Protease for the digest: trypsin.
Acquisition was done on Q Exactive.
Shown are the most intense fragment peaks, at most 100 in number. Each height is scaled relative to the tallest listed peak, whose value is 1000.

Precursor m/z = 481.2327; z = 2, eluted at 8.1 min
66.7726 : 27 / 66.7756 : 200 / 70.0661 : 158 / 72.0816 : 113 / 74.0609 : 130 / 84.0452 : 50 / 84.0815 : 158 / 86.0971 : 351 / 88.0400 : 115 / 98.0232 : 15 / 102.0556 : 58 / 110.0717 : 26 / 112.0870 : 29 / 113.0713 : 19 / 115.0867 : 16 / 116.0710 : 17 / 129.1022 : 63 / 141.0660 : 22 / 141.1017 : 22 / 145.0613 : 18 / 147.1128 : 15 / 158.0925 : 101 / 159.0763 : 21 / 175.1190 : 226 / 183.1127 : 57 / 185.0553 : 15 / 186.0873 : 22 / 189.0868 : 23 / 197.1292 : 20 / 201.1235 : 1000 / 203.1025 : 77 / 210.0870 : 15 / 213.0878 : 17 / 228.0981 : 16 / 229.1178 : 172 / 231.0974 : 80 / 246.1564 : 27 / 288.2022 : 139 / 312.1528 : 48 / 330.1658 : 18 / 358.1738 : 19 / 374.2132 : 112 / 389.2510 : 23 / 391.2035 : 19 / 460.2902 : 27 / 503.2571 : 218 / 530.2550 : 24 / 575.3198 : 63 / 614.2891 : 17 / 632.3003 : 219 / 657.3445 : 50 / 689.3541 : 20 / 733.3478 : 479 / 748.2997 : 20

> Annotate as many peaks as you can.
74.0609: imm. T, 84.0452: imm. E-H2O, 86.0971: imm. L/I, 88.0400: a1, 102.0556: imm. E, 112.0870: imm. R-NH3, 158.0925: y1-NH3, 175.1190: y1, 201.1235: a2, 203.1025: int(TE-CO), 213.0878: int(TE-H2O), 229.1178: b2, 231.0974: int(TE), 246.1564: y2, 312.1528: b3-H2O, 330.1658: b3, 358.1738: y6-H2O++, 374.2132: y3, 503.2571: y4, 614.2891: y5-H2O, 632.3003: y5, 733.3478: y6

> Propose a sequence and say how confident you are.
DLTEEQAR (prob. 0.99)

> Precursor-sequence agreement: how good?
m/z (calc) = 481.2329; error = -0.4 ppm.

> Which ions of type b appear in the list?
b2 and b3.